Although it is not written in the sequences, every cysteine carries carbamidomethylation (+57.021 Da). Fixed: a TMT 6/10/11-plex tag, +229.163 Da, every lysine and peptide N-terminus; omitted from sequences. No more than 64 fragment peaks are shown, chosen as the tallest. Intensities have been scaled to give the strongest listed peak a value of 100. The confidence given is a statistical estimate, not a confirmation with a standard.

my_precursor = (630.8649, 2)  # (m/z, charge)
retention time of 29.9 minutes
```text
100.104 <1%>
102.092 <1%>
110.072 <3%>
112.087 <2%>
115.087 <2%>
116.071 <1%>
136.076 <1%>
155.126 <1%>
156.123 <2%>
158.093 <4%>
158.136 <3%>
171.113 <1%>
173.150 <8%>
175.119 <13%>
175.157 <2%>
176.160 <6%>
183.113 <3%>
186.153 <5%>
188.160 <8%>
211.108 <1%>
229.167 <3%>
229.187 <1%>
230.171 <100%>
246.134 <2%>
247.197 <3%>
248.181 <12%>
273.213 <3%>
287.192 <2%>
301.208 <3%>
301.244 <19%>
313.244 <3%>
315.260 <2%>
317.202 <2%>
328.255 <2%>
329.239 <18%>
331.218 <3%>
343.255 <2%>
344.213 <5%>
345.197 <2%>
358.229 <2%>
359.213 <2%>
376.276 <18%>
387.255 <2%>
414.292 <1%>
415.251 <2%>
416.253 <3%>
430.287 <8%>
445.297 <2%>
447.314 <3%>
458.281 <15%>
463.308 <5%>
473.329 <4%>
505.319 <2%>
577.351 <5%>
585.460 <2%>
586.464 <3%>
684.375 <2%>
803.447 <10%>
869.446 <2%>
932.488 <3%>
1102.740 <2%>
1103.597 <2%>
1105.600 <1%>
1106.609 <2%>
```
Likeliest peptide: VEPENSK
Estimated probability: 90%
Theoretical neutral mass: 1259.7127 Da; Precursor error: +2.0 ppm; Bonds covered: 5 of 6; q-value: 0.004; Protein match: Nuclear migration protein nudC (EMIHUDRAFT_447450, R1G7C1); Position in protein: 214-220; Species: Emiliania huxleyi
Peak labels: cleaved tag at 230.171; a1 at 301.244; b1 at 329.239; y1 at 376.276; a2 at 430.287; y2-18 at 445.297; b2 at 458.281; y2 at 463.308; y3 at 577.351; b4 at 684.375; y5 at 803.447; y6 at 932.488

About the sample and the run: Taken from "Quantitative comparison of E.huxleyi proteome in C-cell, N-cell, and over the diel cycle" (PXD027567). Sample species: Emiliania huxleyi. Digest: trypsin. Acquisition details: instrument Q Exactive HF, fragmentation HCD.